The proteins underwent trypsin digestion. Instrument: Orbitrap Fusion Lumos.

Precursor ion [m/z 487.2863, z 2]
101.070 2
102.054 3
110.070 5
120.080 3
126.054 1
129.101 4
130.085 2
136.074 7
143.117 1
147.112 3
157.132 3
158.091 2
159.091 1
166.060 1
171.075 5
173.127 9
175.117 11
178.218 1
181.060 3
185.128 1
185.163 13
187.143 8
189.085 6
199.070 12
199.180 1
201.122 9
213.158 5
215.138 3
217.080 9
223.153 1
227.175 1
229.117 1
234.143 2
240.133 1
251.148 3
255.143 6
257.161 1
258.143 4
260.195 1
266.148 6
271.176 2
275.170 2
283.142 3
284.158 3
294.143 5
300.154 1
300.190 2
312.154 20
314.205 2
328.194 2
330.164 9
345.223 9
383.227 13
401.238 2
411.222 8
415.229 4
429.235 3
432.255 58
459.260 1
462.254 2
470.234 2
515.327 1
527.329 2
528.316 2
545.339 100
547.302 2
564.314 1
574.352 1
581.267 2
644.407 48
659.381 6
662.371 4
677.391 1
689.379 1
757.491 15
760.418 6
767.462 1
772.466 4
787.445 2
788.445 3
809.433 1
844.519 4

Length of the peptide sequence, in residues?
Residues: 9.

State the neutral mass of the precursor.
972.558 Da, which is the difference m/z − 1.00728 multiplied by 2.

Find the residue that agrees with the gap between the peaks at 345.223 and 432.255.
Spacing 87.032 -> serine (S), residue mass 87.032.

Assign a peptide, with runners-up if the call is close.
1) ESLVISGLR - 0.99

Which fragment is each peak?
  175.117 y1
  345.223 y3
  432.255 y4
  545.339 y5
  644.407 y6
  757.491 y7
  844.519 y8
  217.080 b2
  330.164 b3
  429.235 b4
  158.091 y1-17
  271.176 y2-17
  328.194 y3-17
  415.229 y4-17
  527.329 y5-18
  528.316 y5-17
  199.070 b2-18
  312.154 b3-18
  411.222 b4-18
  102.054 a1
  189.085 a2
  401.238 a4
  173.127 int SL-28
  185.163 int LV-28
  201.122 int SL
  213.158 int LV
  240.133 int ISG-18
  258.143 int ISG
  300.190 int SLV

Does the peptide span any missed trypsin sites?
No.

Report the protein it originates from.
Insulin receptor (INSR, P06213), residues 805 to 813.

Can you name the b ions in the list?
b2, b3 and b4.